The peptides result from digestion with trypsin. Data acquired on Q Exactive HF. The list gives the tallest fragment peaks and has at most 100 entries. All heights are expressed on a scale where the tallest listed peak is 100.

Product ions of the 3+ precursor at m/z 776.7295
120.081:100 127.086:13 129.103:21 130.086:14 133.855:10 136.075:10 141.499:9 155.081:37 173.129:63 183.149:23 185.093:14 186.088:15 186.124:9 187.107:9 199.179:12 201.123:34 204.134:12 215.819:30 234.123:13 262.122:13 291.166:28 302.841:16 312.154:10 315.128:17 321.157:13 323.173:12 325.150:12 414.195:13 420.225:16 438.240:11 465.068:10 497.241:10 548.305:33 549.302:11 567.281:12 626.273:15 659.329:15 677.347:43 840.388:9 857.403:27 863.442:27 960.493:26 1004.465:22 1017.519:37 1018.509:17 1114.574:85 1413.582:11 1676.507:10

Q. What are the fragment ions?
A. y2 = 204.134; y3 = 291.166; y6 = 548.305; y7 = 677.347; y9 = 863.442; y10 = 960.493; y11 = 1017.519; y12 = 1114.574; b2 = 201.123; b8 = 857.403; b9 = 1004.465; y1-H2O = 129.103; y1-NH3 = 130.086; y2-H2O = 186.124; y2-NH3 = 187.107; y7-H2O = 659.329; b3-H2O = 312.154; b5-H2O = 497.241; b6-H2O = 626.273; a2 = 173.129; int PG-CO = 127.086; int PG = 155.081; int PS = 185.093; int GQ = 186.088; int EGQ = 315.128; int VEGQ = 414.195; int PLPGPS = 549.302; int PGPSVE = 567.281; immonium F = 120.081

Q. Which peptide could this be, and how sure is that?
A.
1. TVEGQEVNFPLPGPSVEGSLSGK	very strong